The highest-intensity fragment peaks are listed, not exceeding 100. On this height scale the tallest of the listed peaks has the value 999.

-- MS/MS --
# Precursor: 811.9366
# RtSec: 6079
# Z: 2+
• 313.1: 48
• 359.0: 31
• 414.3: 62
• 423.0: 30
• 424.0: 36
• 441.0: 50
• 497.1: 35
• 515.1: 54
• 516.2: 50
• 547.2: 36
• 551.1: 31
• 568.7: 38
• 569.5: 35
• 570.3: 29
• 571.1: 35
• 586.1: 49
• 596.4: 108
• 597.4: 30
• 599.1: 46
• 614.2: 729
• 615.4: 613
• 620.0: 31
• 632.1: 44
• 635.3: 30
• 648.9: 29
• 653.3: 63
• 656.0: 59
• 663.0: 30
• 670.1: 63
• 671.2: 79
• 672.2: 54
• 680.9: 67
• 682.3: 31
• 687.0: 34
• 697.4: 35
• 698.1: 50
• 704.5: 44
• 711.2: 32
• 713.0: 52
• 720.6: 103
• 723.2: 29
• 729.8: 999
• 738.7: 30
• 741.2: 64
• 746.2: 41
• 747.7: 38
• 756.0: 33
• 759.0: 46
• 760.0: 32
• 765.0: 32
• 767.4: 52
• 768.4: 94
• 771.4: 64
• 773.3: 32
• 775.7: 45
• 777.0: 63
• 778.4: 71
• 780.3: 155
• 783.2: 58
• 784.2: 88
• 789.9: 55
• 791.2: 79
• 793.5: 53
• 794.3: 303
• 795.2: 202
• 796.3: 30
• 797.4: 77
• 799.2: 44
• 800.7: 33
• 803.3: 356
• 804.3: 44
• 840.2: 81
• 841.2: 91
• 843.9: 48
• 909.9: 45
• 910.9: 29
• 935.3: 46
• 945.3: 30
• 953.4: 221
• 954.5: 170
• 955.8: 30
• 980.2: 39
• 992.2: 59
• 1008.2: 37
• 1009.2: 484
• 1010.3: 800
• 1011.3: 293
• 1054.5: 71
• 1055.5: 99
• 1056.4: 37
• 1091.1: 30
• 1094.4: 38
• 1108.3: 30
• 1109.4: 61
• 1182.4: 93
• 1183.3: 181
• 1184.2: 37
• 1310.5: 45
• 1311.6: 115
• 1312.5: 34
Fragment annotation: 441.0 y3 +QM[Oxidation]F, 670.1 y5 +TQ, 783.2 y6 +L, 1009.2 y8 +PE, 1108.3 y9 +V, 515.1 b3 +[TMT6plex]-ALT, 614.2 b4 +V, 711.2 b5 +P, 840.2 b6 +E, 953.4 b7 +L, 1054.5 b8 +T, 1182.4 b9 +Q, 1310.5 b10 +Q, 424.0 y3-NH3, 992.2 y8-NH3, 497.1 b3-H2O, 935.3 b7-H2O, 586.1 a4, 954.5 b7 13C
First choice: [TMT6plex]-ALTVPELTQQM[Oxidation]F
Reliability: confident
Also possible: nothing close
Elemental formula: C70[13C]4H120N15[15N]O22S | Error: -0.1 ppm | Bonds covered: 8 of 11 | Order not shown by the fragments: A1-T3, M11-F12

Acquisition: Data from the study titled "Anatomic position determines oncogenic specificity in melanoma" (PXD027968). The sample material stems from Homo sapiens. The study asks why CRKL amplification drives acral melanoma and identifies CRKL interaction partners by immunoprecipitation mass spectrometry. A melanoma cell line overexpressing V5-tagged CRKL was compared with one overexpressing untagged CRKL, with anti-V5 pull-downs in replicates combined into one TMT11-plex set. Conditions of this sample: strain: WM3918; material: melanoma cells; genotype: CRKL overexpression; extract: anti-V5 immunoprecipitation; multiplexed groups: V5-tagged CRKL bait (6 replicates) and untagged CRKL control (5 replicates). Proteolytic enzyme: trypsin. The fragmentation method was CID, and the measurements were made on Orbitrap Fusion Lumos. MS2 resolution: low (0.5 m/z tolerance).